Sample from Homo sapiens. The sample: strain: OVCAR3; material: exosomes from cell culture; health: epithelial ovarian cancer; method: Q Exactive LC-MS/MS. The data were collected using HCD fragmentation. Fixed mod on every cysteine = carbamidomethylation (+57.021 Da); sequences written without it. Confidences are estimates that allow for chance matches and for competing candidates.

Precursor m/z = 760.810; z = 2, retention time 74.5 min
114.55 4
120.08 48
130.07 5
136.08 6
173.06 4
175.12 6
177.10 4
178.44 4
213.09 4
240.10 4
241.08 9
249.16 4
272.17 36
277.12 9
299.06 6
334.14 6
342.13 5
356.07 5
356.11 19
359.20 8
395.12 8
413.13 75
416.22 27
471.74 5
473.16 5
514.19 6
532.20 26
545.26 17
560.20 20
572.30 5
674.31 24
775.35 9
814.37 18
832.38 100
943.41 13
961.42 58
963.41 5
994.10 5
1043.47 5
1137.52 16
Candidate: (-17.03)-QEDGFEGTEEGSPR (confidence 0.99)
Modifications: cyclisation to pyroglutamate on the N-terminus | Monoisotopic mass: 1519.6063 Da | Matched intensity: 85% | Protein's organism: Homo sapiens | Order not fixed by the main ion series: Q1-E2
Interpreted peaks:
114.55 4 ?
120.08 48 immonium F
130.07 5 ?
136.08 6 ?
173.06 4 int(DG)
175.12 6 y1
177.10 4 ?
178.44 4 ?
213.09 4 a2
240.10 4 ?
241.08 9 b2
249.16 4 ?
272.17 36 y2
277.12 9 int(FE)
299.06 6 ?
334.14 6 int(GFE)
342.13 5 ?
356.07 5 ?
356.11 19 b3
359.20 8 y3
395.12 8 b4-H2O
413.13 75 b4
416.22 27 y4
471.74 5 ?
473.16 5 ?
514.19 6 ?
532.20 26 a5
545.26 17 y5
560.20 20 b5
572.30 5 ?
674.31 24 y6
775.35 9 y7
814.37 18 y8-H2O
832.38 100 y8
943.41 13 y9-H2O
961.42 58 y9
963.41 5 ?
994.10 5 ?
1043.47 5 ?
1137.52 16 ?